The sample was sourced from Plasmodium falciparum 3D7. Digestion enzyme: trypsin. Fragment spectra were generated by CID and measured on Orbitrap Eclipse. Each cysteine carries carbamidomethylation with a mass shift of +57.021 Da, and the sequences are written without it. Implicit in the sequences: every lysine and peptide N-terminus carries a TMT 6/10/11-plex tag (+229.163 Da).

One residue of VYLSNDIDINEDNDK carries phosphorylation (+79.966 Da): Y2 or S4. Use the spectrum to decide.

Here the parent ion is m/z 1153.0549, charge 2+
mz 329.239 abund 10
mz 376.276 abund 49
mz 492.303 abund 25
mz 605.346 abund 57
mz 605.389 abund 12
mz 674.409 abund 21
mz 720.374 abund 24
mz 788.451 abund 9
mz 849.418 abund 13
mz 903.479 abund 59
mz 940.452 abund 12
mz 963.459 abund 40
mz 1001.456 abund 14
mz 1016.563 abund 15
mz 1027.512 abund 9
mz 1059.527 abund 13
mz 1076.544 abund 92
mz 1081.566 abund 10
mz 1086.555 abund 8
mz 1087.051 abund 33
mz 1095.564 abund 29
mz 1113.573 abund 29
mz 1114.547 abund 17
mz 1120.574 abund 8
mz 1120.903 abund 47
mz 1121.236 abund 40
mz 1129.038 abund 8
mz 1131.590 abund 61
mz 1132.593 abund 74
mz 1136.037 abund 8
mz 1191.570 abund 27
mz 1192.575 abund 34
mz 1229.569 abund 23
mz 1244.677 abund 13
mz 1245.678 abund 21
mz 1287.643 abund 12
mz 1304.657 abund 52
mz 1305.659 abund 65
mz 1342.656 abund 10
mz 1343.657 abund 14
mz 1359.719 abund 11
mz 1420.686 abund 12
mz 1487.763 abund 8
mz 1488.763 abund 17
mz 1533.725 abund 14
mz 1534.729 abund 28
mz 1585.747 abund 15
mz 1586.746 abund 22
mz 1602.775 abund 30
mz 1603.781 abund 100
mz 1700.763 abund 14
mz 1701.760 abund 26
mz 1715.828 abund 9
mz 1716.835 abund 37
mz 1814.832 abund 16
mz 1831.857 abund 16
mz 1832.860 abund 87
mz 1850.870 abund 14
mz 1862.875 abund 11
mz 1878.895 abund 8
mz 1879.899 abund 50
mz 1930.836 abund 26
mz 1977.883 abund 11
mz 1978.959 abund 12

Localization to S4 is in line with b2 at 492.303 and b3 at 605.389; localization to Y2 is not. The site of modification is S4; the peptide is VYLS[Phospho]NDIDINEDNDK.

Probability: 0.99
Peak labels:
329.239  b1
376.276  y1
492.303  b2
605.346  y3
605.389  b3
674.409  b4-H3PO4
720.374  y4
788.451  b5-H3PO4
849.418  y5
903.479  b6-H3PO4
963.459  y6
1001.456  b6
1016.563  b7-H3PO4
1059.527  y7-NH3
1076.544  y7
1114.547  b7
1131.590  b8-H3PO4
1132.593  b8-H3PO4 isotope
1191.570  y8
1192.575  y8 isotope
1229.569  b8
1244.677  b9-H3PO4
1304.657  y9
1305.659  y9 isotope
1342.656  b9
1343.657  b9 isotope
1487.763  b11-H3PO4
1533.725  y11
1585.747  b11
1586.746  b11 isotope
1602.775  b12-H3PO4
1700.763  b12
1701.760  b12 isotope
1715.828  y13-H3PO4
1716.835  b13-H3PO4
1831.857  b14-H3PO4
1878.895  y14-H3PO4